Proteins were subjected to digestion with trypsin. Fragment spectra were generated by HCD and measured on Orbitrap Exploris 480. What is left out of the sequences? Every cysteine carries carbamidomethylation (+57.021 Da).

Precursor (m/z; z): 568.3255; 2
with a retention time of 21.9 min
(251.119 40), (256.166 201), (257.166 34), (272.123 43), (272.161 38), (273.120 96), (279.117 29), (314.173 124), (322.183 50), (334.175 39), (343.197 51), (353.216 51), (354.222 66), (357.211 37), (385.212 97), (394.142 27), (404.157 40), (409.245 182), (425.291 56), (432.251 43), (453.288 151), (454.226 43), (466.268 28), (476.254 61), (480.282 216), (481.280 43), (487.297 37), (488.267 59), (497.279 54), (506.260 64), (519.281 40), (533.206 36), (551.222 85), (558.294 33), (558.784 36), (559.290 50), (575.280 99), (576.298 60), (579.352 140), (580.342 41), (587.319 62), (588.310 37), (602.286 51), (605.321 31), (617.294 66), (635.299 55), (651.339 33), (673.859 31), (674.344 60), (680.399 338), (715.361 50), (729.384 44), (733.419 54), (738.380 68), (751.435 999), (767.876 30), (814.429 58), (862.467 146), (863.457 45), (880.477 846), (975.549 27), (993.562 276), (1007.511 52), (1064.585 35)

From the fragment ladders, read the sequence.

Precursor neutral mass is 1134.636 Da (m/z 568.3255, charge state 2+).

y series, read from the C-terminus, beginning at water plus a proton (19.018):
y? 409.245: +390.227 = an unread stretch
y? 480.282: +71.037 = A
y? 579.352: +99.070 = V
y? 680.399: +101.047 = T
y? 751.435: +71.036 = A
y? 880.477: +129.042 = E
y? 993.562: +113.085 = L/I
Difference between MH+ and the last y ion: 142.08 = a mass that would fit A + A

b series read N-terminus first; origin at a proton (1.007):
b? 256.166: +255.159 = a gap consistent with R + V
b? 385.212: +129.046 = E

These singly charged ions give only part of the sequence: {142.08}LEATVA{390.227}. L = Leu or Ile.

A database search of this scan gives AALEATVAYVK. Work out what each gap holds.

- AA: calculated 142.074, observed 142.08
- YVK: calculated 390.227, observed 390.227
Whole peptide: calculated 1134.628 Da, measured 1134.636.

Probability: 0.90
Fragment matches: y3 409.25; y4 480.28; y5 579.35; y6 680.40; y7 751.44; y8 880.48; y9 993.56; b3 256.17; b4 385.21; y7-H2O 733.42; y8-H2O 862.47; y8-NH3 863.46; y9-H2O 975.55; a4 357.21; int ATV 272.16; int ALE 314.17; int VAY 334.18; int ATVA 343.20